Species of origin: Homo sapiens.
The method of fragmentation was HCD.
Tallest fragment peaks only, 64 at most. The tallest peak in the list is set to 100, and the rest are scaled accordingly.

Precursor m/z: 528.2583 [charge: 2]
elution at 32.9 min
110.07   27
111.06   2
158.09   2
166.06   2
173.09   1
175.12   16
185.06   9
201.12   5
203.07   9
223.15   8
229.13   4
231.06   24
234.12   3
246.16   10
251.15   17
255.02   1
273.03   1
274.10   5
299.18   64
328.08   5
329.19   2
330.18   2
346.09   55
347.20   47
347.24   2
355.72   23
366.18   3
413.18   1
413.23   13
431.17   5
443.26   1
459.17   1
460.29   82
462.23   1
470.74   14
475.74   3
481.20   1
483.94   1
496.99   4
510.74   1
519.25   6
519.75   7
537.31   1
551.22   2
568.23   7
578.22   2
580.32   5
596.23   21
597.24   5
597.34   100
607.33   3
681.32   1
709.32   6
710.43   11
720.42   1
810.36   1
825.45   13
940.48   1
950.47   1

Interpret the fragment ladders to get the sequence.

With a charge of 2+, the precursor at m/z 528.2583 amounts to 1054.502 Da as a neutral molecule.

y ladder (C-terminus first), start = water + proton (19.018):
y1 175.12: +156.10 = R
y2 246.16: +71.04 = A
y3 347.20: +101.04 = T
y4 460.29: +113.09 = L/I
y5 597.34: +137.05 = H
y6 710.43: +113.09 = L/I
y7 825.45: +115.02 = D
y8 940.48: +115.03 = D
Step from the final y ion to the whole peptide (MH+): 115.03 = D

b ions in order from the N-terminus, measured from a proton (1.007):
b2 231.06: +230.05 = possibly D + D
b3 346.09: +115.03 = D
b4 459.17: +113.08 = L/I
b5 596.23: +137.06 = H
b6 709.32: +113.09 = L/I
b7 810.36: +101.04 = T
Remainder from the last b ion to MH+ minus water: 227.14 = a gap that may be A + R, or L/I + N, or Q + V (this step gives no order)

Peptide: DDDIHITAR | calculated mass: 1054.504 Da. The ladders do not distinguish L from I.

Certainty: confident
Ion assignments:
175.12: y1
246.16: y2
347.20: y3
460.29: y4
597.34: y5
299.18: y5++
710.43: y6
355.72: y6++
825.45: y7
413.23: y7++
940.48: y8
470.74: y8++
231.06: b2
346.09: b3
459.17: b4
596.23: b5
709.32: b6
810.36: b7
158.09: y1-NH3
229.13: y2-NH3
329.19: y3-H2O
330.18: y3-NH3
443.26: y4-NH3
580.32: y5-NH3
462.23: y8-NH3++
328.08: b3-H2O
578.22: b5-H2O
203.07: a2
431.17: a4
568.23: a5
681.32: a6
519.25: parent-H2O++
519.75: parent-NH3++
173.09: internal TA
223.15: internal IH-CO
251.15: internal IH
366.18: internal DIH
481.20: internal DDIH
110.07: immonium H